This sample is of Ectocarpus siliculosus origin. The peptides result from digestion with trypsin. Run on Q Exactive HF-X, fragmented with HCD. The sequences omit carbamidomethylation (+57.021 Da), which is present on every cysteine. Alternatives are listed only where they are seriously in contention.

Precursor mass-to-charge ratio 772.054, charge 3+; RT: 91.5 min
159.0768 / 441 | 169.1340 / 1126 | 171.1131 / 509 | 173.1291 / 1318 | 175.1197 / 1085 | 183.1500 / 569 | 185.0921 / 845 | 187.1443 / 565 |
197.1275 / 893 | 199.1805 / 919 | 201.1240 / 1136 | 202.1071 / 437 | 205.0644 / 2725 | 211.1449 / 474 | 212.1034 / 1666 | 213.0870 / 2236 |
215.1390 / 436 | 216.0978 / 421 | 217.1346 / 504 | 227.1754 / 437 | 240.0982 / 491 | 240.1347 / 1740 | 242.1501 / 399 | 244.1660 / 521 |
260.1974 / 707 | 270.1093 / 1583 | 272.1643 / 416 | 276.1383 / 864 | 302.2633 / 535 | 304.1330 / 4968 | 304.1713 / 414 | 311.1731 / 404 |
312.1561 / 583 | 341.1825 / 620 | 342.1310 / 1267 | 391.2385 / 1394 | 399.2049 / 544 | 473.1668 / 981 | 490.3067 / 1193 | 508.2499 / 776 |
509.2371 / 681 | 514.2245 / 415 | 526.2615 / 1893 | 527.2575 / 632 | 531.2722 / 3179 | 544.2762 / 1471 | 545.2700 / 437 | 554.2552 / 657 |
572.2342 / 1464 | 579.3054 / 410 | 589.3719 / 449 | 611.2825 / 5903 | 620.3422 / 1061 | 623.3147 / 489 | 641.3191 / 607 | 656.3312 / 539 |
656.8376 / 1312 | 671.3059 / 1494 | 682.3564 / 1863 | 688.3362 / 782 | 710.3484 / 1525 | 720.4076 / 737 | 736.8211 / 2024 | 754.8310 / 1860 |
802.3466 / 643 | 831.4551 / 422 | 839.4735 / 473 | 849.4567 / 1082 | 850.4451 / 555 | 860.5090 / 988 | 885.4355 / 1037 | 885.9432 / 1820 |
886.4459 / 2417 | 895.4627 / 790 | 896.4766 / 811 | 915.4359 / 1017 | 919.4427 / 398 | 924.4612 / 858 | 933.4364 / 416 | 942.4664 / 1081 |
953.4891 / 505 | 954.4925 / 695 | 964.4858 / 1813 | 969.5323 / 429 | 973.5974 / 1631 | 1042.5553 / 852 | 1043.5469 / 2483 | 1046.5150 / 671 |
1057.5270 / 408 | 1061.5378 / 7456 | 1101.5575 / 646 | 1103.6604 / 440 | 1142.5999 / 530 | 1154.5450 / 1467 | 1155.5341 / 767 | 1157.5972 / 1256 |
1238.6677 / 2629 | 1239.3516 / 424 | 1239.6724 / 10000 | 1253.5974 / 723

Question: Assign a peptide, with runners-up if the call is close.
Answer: LGTGSQPPFGPDVPDEMVVMLK
Chance of being right: 99%
Next best: none

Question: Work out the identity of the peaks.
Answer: 1061.54 = y9, 611.28 = int(PPFGPD), 531.27 = y9++, 886.45 = y16++ 13C, 526.26 = b6-H2O, 885.94 = y16++, 964.49 = y8, 270.11 = int(GPD), 671.31 = int(PDEMVV), 544.28 = b6, 1154.55 = b12, 572.23 = int(PDEMV), 391.24 = y3, 342.13 = int(PDE), 490.31 = y4, 849.46 = y7, 942.47 = b10, 885.44 = b9, 473.17 = int(PDEM), 924.46 = b10-H2O, 720.41 = y6, 1253.60 = b13, 260.20 = y2, 641.32 = b7, 312.16 = int(PDV), 399.20 = int(PPFG), 1142.60 = y10-H2O, 244.17 = a3, 171.11 = b2, 623.31 = b7-H2O, 589.37 = y5, 831.46 = y7-H2O, 216.10 = int(GTG), 272.16 = b3, 311.17 = b4-H2O

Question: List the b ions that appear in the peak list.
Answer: b2, b3, b6, b7, b9, b10, b12 and b13.

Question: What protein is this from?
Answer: G-rich sequence factor 1 (Esi_0003_0002, D7FVS6), residues 294 to 315.

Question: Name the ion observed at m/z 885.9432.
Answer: That peak, m/z 885.9432, is y16++: the last 16 residues (PPFGPDVPDEMVVMLK), charge 2+.

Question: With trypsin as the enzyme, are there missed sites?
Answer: Missed cleavages: none.